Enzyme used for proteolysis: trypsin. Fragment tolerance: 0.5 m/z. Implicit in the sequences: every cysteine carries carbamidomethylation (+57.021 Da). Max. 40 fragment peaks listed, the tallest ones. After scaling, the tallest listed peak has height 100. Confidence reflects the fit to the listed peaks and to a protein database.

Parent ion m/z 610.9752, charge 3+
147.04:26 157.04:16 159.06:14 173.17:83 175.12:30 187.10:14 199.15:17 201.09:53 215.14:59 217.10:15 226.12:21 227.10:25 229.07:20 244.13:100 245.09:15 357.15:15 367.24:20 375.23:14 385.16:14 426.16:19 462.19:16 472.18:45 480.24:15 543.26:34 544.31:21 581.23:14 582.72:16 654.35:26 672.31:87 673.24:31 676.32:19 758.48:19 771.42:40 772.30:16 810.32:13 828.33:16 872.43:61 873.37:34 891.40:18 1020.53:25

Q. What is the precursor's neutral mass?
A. Multiplying (m/z − 1.00728) by 3 gives a neutral mass of 1829.904 Da.

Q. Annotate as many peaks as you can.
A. y1 = 147.04, b2-H2O = 157.04, b2 = 175.12, y2-H2O = 226.12, y2-NH3 = 227.10, y2 = 244.13, b4-H2O or y3-H2O = 357.15, y3 = 375.23, b5 = 462.19, y4 = 472.18, b10²⁺ = 480.24, y5 = 543.26, y6-H2O = 654.35, y6 = 672.31, y6+i = 673.24, y13-H2O²⁺ = 676.32, y7 = 771.42, y7+i = 772.30, b9-H2O = 828.33, y8 = 872.43, y8+i = 873.37

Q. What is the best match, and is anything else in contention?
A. SSSLSPEGTLTVEAPMPK
Certainty: very strong

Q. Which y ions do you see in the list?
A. y1, y2, y3, y4, y5, y6, y7 and y8.

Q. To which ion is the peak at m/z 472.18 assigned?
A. That's y4 at m/z 472.18, in other words the last 4 residues (PMPK), charge 1+.